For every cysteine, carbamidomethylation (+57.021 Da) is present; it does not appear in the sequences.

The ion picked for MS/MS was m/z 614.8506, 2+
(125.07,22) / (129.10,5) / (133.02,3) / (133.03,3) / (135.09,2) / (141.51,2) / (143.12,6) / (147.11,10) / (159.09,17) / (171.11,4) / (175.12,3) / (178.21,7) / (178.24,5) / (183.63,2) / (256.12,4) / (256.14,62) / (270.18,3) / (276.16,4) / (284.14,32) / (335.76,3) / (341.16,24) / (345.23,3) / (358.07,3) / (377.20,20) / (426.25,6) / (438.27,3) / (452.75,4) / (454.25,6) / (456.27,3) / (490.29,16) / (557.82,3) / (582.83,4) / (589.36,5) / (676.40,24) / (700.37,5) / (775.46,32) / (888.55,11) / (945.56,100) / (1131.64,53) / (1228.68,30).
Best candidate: PWGLVSVLTEK
Certainty: confident, 99%
Elemental formula: C58H93N13O16
Monoisotopic mass: 1227.6863 Da
Precursor error: +0.3 ppm
Intensity explained: 79%
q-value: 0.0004
Order not shown by the fragments: none
Interpreted peaks:
(125.07,22) unknown / (129.10,5) y1-H2O / (133.02,3) unknown / (133.03,3) unknown / (135.09,2) unknown / (141.51,2) unknown / (143.12,6) internal-GL-CO / (147.11,10) y1 / (159.09,17) imm. W / (171.11,4) internal-GL / (175.12,3) unknown / (178.21,7) unknown / (178.24,5) unknown / (183.63,2) unknown / (256.12,4) unknown / (256.14,62) a2 / (270.18,3) internal-GLV / (276.16,4) y2 / (284.14,32) b2 / (335.76,3) unknown / (341.16,24) b3 / (345.23,3) unknown / (358.07,3) unknown / (377.20,20) y3 / (426.25,6) a4 / (438.27,3) unknown / (452.75,4) unknown / (454.25,6) b4 / (456.27,3) unknown / (490.29,16) y4 / (557.82,3) unknown / (582.83,4) unknown / (589.36,5) y5 / (676.40,24) y6 / (700.37,5) unknown / (775.46,32) y7 / (888.55,11) y8 / (945.56,100) y9 / (1131.64,53) y10 / (1228.68,30) unknown.

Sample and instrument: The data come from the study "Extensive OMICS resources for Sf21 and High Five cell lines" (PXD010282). The study's record names Spodoptera frugiperda and Trichoplusia ni. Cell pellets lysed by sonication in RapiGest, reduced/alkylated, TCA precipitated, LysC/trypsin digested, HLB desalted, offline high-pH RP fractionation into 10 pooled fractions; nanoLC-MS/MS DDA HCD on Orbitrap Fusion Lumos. Digestion of the proteins employed trypsin. Fragment m/z values are singly charged equivalents where a charge could be assigned, and as recorded otherwise.